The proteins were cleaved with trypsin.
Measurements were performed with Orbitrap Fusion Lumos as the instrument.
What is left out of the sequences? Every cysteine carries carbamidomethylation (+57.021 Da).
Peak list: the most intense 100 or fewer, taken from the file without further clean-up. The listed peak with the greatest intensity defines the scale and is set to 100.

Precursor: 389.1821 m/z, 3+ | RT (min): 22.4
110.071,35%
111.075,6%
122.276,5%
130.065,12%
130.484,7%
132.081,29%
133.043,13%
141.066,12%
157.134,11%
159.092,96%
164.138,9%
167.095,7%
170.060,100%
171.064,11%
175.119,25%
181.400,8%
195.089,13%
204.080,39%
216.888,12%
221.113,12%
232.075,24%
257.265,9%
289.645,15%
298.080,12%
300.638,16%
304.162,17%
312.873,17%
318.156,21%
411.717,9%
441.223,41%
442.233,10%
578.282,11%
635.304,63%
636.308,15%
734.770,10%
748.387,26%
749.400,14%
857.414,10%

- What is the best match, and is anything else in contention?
  WCAIGHHER
Probability correct: 99%

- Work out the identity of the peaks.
  159.092 is immonium W | 635.304 is y5+ | 441.223 is y3+ | 204.080 is int CA-CO | 110.071 is immonium H | 748.387 is y6+ | 175.119 is y1+ | 232.075 is int CA | 318.156 is y5++ | 304.162 is y2+ | 289.645 is y4++ | 636.308 is y5+ isotope | 133.043 is immonium C(cam) | 195.089 is int GH | 221.113 is y3++ | 578.282 is y4+ | 167.095 is int GH-CO | 111.075 is immonium H isotope

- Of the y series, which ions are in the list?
  y1, y2, y3, y4, y5 and y6.

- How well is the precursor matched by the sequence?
  Theoretical m/z = 389.1822, thus error = -0.2 ppm.

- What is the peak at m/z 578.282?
  m/z: 578.282 | Ion: y4+ | Description: the last 4 residues (HHER), charge 1+